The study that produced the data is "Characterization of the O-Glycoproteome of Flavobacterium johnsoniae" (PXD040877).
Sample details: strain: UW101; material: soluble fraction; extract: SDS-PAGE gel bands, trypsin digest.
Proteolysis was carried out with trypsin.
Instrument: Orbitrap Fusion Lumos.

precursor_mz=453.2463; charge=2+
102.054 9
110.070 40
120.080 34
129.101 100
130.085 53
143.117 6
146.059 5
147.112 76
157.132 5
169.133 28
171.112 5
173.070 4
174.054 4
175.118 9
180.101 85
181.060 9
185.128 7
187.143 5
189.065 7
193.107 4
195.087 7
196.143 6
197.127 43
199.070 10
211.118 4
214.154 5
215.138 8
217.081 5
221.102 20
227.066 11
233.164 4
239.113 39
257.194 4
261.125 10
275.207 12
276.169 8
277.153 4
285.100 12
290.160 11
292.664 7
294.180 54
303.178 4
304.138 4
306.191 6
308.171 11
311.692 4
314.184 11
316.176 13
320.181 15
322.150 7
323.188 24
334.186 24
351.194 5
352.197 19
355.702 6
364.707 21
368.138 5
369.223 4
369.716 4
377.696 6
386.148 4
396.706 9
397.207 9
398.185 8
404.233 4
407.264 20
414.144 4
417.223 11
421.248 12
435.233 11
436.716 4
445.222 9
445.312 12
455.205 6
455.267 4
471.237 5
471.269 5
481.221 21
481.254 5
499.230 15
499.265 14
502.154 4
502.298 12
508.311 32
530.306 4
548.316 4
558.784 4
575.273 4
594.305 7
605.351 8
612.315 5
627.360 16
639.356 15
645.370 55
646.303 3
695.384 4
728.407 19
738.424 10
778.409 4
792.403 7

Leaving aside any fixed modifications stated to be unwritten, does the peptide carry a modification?
Yep: oxidation on M2.

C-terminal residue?
Lysine, symbol K.

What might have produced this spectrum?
{"LM[Oxidation]HTIFK": "99%"}

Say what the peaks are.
{"imm(H)": 110.070, "imm(F)": 120.080, "y1-H2O": 129.101, "y1-NH3": 130.085, "y1": 147.112, "b2-CH4SO": 197.127, "b2": 261.125, "y2-H2O": 276.169, "y2-NH3": 277.153, "y2": 294.180, "y5-H2O(2+)": 314.184, "y5(2+)": 323.188, "b3-CH4SO": 334.186, "int(HTI)": 352.197, "y6-CH4SO(2+)": 364.707, "int(M[Oxidation]HT-H2O)": 368.138, "int(M[Oxidation]HT)": 386.148, "y6(2+)": 396.706, "y6(2+) M+1": 397.207, "b3": 398.185, "y3": 407.264, "parent-CH4SO(2+)": 421.248, "b4-CH4SO": 435.233, "a4": 471.237, "b4-H2O": 481.221, "b4": 499.230, "int(HTIF)": 499.265, "y4": 508.311, "b5-CH4SO": 548.316, "b5-H2O": 594.305, "b5": 612.315, "y5-H2O": 627.360, "y5": 645.370, "b6-CH4SO": 695.384, "y6-CH4SO": 728.407, "y6": 792.403}